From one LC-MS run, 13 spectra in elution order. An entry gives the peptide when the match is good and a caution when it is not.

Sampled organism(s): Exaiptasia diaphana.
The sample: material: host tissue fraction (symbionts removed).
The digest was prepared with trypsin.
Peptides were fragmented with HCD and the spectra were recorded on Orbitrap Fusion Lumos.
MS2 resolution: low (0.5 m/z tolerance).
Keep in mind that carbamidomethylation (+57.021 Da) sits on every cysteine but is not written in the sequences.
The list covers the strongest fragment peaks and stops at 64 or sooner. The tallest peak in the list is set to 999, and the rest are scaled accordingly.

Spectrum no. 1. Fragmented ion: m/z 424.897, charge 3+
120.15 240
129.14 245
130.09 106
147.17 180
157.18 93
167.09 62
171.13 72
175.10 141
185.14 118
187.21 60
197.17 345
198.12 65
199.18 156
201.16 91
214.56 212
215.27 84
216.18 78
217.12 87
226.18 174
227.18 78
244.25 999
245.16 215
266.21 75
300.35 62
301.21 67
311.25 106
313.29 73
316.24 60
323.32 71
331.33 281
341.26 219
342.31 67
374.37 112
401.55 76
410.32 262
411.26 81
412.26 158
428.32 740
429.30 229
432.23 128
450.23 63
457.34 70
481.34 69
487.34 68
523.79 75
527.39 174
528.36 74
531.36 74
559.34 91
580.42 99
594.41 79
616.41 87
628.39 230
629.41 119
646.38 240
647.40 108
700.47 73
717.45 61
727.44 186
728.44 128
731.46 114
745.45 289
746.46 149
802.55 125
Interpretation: ILDEADEIAKR [0.99]
Share of listed intensity explained: 22%
Matched peaks: 175.10: y1, 374.37: y3, 487.34: y4, 244.25: y4^2, 616.41: y5, 731.46: y6, 802.55: y7, 523.79: y9^2, 580.42: y10^2, 450.23: b8^2, 157.18: y1-H2O, 199.18: a2

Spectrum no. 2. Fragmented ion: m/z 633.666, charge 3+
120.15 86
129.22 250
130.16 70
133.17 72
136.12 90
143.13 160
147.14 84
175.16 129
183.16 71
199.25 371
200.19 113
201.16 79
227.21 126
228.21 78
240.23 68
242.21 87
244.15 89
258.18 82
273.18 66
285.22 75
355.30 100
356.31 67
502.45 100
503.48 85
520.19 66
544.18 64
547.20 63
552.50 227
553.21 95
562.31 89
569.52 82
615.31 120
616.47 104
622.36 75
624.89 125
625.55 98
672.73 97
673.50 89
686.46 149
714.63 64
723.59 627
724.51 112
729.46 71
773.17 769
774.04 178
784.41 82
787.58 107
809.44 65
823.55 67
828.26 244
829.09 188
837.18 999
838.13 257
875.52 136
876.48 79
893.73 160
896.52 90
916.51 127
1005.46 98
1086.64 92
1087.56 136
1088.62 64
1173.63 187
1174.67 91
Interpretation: LLQVTTRPDANQCNLR [0.99]
Share of listed intensity explained: 44%
Matched peaks: 175.16: y1, 562.31: y4, 875.52: y7, 1087.56: y9, 622.36: y10^2, 672.73: y11^2, 723.59: y12^2, 773.17: y13^2, 837.18: y14^2, 893.73: y15^2, 227.21: b2, 355.30: b3, 714.63: y12-H2O^2, 199.25: a2, 876.48: y7 M+1, 1088.62: y9 M+1

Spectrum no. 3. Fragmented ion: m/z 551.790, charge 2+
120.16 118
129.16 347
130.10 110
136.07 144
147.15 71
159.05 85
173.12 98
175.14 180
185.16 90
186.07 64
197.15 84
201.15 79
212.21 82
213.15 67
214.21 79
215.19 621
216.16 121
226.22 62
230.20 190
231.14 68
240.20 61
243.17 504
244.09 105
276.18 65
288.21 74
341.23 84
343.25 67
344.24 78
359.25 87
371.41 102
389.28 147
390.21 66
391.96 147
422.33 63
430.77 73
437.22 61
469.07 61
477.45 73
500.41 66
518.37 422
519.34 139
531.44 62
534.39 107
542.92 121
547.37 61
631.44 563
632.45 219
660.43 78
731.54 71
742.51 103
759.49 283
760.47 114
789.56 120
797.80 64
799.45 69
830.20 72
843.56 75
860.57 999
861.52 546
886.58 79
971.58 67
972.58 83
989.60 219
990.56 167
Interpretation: LEAELADVSR [0.98]
Share of listed intensity explained: 42%
Matched peaks: 175.14: y1, 547.37: y5, 660.43: y6, 789.56: y7, 860.57: y8, 989.60: y9, 243.17: b2, 742.51: b7, 343.25: y3-H2O, 344.24: y3-NH3, 843.56: y8-NH3, 971.58: y9-H2O, 972.58: y9-NH3, 215.19: a2, 542.92: prec-H2O^2, 861.52: y8 M+1, 990.56: y9 M+1

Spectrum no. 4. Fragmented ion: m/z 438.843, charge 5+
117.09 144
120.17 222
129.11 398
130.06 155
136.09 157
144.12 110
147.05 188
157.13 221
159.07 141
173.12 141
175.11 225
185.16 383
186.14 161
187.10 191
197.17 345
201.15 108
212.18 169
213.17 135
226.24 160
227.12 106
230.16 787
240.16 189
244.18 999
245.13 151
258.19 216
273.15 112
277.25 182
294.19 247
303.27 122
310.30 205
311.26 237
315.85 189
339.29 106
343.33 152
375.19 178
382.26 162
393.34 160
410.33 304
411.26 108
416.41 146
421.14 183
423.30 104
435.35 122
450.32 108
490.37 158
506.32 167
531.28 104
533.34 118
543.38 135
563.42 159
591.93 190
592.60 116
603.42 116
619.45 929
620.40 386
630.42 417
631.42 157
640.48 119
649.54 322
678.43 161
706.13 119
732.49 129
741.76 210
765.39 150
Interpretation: no reliable match

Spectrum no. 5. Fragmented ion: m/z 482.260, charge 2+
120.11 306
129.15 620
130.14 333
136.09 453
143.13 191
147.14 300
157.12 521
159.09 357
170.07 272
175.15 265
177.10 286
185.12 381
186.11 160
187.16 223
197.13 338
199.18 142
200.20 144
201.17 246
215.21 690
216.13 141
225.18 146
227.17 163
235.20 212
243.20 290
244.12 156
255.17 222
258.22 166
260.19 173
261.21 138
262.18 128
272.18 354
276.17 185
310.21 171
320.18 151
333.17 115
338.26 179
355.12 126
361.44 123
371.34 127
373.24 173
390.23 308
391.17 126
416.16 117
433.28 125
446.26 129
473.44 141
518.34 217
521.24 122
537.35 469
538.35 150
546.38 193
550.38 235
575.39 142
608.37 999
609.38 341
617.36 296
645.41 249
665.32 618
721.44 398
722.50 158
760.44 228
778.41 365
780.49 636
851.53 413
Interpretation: ELIAFNEK [0.95]
Share of listed intensity explained: 37%
Matched peaks: 147.14: y1, 276.17: y2, 390.23: y3, 537.35: y4, 608.37: y5, 721.44: y6, 361.44: y6^2, 243.20: b2, 129.15: y1-H2O, 258.22: y2-H2O, 373.24: y3-NH3, 225.18: b2-H2O, 338.26: b3-H2O, 215.21: a2, 546.38: a5, 473.44: prec-H2O^2, 120.11: imm F, 538.35: y4 M+1, 609.38: y5 M+1, 722.50: y6 M+1

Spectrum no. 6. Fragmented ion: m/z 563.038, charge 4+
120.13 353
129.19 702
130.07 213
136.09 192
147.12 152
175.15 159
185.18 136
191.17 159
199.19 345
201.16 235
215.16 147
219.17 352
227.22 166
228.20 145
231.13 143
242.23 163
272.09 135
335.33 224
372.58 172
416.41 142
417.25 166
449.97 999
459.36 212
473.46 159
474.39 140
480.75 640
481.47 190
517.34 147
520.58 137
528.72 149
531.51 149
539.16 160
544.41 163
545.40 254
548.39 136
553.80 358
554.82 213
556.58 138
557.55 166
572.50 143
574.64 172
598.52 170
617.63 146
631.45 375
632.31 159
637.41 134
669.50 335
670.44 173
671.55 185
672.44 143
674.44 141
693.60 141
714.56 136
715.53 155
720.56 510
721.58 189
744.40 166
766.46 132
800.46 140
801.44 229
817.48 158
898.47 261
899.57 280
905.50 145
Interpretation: unknown

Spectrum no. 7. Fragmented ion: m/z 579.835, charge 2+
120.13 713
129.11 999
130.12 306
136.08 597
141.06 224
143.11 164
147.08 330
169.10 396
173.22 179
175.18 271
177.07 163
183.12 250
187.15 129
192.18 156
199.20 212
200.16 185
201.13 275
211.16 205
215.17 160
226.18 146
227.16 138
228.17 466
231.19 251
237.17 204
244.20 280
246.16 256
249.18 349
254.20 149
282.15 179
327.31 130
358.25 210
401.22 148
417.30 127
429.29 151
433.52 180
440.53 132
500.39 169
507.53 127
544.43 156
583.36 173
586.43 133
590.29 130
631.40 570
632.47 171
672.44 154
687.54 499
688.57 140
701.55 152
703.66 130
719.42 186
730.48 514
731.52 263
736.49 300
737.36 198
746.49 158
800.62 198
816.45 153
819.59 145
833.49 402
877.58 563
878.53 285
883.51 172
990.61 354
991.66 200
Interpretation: APLFVGQTVAR [0.98]
Share of listed intensity explained: 39%
Matched peaks: 175.18: y1, 246.16: y2, 631.40: y6, 730.48: y7, 877.58: y8, 990.61: y9, 544.43: y10^2, 169.10: b2, 282.15: b3, 429.29: b4, 228.17: y2-H2O, 327.31: y3-H2O, 141.06: a2, 254.20: a3, 401.22: a4, 500.39: a5, 120.13: imm F, 632.47: y6 M+1, 731.52: y7 M+1, 878.53: y8 M+1, 991.66: y9 M+1

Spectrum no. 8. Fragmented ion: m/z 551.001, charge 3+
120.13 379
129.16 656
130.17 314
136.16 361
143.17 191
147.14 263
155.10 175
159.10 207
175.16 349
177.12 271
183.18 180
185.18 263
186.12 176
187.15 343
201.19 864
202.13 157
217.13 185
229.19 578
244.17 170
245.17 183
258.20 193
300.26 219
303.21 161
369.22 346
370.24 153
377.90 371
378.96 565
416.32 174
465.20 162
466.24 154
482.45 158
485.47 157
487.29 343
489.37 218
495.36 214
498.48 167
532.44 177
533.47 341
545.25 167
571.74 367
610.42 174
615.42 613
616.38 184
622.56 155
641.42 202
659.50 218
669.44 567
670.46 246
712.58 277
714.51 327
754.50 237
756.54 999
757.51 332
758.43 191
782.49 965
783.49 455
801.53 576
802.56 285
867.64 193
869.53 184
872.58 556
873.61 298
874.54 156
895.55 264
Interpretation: ILRDNGIIPGIKVDK [0.98]
Share of listed intensity explained: 35%
Matched peaks: 147.14: y1, 489.37: y4, 659.50: y6, 756.54: y7, 378.96: y7^2, 869.53: y8, 498.48: b4, 669.44: b6, 782.49: b7, 895.55: b8, 129.16: y1-H2O, 244.17: y2-H2O, 245.17: y2-NH3 or y4^2, 641.42: y6-H2O or a6, 545.25: prec-H2O^3, 670.46: b6 M+1, 757.51: y7 M+1, 783.49: b7 M+1

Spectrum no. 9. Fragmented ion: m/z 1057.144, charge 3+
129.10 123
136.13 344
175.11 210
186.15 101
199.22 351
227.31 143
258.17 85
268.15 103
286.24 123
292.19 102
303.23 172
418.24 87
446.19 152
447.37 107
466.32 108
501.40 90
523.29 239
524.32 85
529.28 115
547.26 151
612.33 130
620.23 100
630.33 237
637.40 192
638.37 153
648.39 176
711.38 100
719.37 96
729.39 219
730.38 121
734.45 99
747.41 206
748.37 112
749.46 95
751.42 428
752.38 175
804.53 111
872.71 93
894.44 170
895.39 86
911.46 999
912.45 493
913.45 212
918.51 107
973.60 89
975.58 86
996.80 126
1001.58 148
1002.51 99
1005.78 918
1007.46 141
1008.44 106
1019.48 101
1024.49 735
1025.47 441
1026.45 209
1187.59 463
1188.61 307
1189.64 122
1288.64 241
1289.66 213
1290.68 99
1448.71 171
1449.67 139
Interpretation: LIPSTCTTVGNTYQGQCTYLCNNGYQR [0.99]
Share of listed intensity explained: 57%
Matched peaks: 175.11: y1, 303.23: y2, 466.32: y3, 523.29: y4, 637.40: y5, 751.42: y6, 911.46: y7, 1024.49: y8, 1187.59: y9, 1288.64: y10, 1448.71: y11, 227.31: b2, 973.60: b9, 286.24: y2-NH3, 894.44: y7-NH3, 1007.46: y8-NH3, 199.22: a2, 136.13: imm Y, 524.32: y4 M+1, 752.38: y6 M+1, 895.39: y7-NH3 M+1, 912.45: y7 M+1, 1008.44: y8-NH3 M+1, 1025.47: y8 M+1, 1188.61: y9 M+1, 1289.66: y10 M+1, 1449.67: y11 M+1

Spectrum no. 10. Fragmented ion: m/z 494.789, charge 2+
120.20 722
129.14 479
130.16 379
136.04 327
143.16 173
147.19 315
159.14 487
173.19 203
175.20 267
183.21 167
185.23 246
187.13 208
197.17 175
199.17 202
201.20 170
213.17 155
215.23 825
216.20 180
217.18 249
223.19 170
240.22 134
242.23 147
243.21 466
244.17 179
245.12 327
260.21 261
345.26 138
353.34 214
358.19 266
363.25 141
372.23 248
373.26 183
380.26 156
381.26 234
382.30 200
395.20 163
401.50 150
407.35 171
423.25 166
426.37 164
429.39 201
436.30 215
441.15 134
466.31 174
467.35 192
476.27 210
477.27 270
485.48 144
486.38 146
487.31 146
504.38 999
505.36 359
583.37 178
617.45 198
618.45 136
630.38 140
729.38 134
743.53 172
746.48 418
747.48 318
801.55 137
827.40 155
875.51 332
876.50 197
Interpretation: LEEIPFLK [0.95]
Share of listed intensity explained: 42%
Matched peaks: 147.19: y1, 260.21: y2, 407.35: y3, 504.38: y4, 617.45: y5, 746.48: y6, 875.51: y7, 243.21: b2, 372.23: b3, 729.38: b6, 129.14: y1-H2O, 242.23: y2-H2O, 487.31: y4-NH3, 467.35: b4-H2O, 215.23: a2, 120.20: imm F, 505.36: y4 M+1, 876.50: y7 M+1

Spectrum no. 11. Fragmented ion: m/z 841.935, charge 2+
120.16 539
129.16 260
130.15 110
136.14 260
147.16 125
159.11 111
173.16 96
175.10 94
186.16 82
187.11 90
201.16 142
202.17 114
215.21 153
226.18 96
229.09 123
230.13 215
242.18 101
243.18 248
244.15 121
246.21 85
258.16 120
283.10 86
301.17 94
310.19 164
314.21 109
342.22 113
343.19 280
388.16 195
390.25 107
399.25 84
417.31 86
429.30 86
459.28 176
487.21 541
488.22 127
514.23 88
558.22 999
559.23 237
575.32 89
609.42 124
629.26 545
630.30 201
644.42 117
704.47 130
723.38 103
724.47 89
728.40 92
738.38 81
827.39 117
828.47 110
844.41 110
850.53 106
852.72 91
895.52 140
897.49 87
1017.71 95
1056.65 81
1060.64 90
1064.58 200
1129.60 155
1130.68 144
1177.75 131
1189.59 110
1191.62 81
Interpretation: NDLYITILQGEFEK [0.95]
Share of listed intensity explained: 24%
Matched peaks: 147.16: y1, 609.42: y5, 850.53: y7, 1064.58: y9, 1177.75: y10, 230.13: b2, 343.19: b3, 129.16: y1-H2O, 258.16: y2-H2O, 1056.65: b9-H2O, 120.16: imm F, 136.14: imm Y

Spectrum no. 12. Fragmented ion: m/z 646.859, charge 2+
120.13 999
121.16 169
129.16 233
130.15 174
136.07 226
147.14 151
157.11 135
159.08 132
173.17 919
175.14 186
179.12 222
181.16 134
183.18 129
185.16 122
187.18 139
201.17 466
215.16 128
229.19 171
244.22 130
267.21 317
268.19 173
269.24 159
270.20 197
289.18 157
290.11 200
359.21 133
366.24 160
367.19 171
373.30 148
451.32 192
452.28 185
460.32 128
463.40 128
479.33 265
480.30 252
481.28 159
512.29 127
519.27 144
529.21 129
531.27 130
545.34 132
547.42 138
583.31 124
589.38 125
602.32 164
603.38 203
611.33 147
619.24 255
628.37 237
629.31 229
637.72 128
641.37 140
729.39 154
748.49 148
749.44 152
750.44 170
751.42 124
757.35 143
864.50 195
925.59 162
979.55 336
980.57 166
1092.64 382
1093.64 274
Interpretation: SILDNFTEILK [0.95]
Share of listed intensity explained: 37%
Matched peaks: 147.14: y1, 373.30: y3, 603.38: y5, 750.44: y6, 864.50: y7, 979.55: y8, 1092.64: y9, 201.17: b2, 129.16: y1-H2O, 183.18: b2-H2O, 173.17: a2, 120.13: imm F, 980.57: y8 M+1, 1093.64: y9 M+1

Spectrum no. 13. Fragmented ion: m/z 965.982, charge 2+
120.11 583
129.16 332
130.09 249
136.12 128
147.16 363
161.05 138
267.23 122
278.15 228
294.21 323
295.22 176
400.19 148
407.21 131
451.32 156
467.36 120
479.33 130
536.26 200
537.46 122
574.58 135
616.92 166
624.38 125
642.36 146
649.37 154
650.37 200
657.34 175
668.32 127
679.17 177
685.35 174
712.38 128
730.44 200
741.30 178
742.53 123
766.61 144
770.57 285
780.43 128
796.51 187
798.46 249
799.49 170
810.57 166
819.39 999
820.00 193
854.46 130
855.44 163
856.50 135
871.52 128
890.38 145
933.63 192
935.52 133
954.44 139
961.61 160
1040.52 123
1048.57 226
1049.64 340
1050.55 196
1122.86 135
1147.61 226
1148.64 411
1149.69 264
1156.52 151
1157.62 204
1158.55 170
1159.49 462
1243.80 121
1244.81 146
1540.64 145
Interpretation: YNLPSPQAVFEIDYFK [0.80]
Matched peaks: 147.16: y1, 294.21: y2, 685.35: y5, 961.61: y7, 679.17: y11^2, 1540.64: y13, 278.15: b2, 871.52: b8, 129.16: y1-H2O, 668.32: y5-NH3, 854.46: b8-NH3, 120.11: imm F